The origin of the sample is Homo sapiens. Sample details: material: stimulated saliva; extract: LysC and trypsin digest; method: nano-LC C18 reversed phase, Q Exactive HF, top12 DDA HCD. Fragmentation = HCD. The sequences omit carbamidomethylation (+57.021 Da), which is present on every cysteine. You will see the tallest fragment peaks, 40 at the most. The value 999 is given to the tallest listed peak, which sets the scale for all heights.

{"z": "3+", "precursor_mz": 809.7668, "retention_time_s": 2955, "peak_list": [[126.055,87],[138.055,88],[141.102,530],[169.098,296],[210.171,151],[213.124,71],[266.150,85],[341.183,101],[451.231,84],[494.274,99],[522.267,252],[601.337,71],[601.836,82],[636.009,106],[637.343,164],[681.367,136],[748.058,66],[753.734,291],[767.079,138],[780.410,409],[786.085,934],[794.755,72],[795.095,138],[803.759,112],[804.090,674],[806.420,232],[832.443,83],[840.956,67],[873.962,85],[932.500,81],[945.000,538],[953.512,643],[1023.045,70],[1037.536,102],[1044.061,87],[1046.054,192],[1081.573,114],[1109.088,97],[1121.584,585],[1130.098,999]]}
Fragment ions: 341.183 is y(3) | 681.367 is y(6) | 637.343 is y(12)^2+ | 840.956 is y(16)^2+ | 953.512 is y(18)^2+ | 1046.054 is y(20)^2+ | 1081.573 is y(21)^2+ | 1130.098 is y(22)^2+ | 753.734 is y(22)^3+ | 786.085 is y(23)^3+ | 169.098 is b(2) | 266.150 is b(3) | 522.267 is b(6) | 873.962 is b(18)^2+ | 1044.061 is b(21)^2+ | 832.443 is y(16)-NH3^2+ | 945.000 is y(18)-NH3^2+ | 1037.536 is y(20)-NH3^2+ | 1121.584 is y(22)-NH3^2+ | 141.102 is a(2) | 494.274 is a(6) | 803.759 is precursor-H2O^3+ | 804.090 is precursor-NH3^3+ | 451.231 is internal PPAGQ
ID: APPAGQPQGPPRPPQGGRPSRPPQ, strong
Theoretical neutral mass: 2426.2680 Da
Precursor neutral mass: 2426.279 Da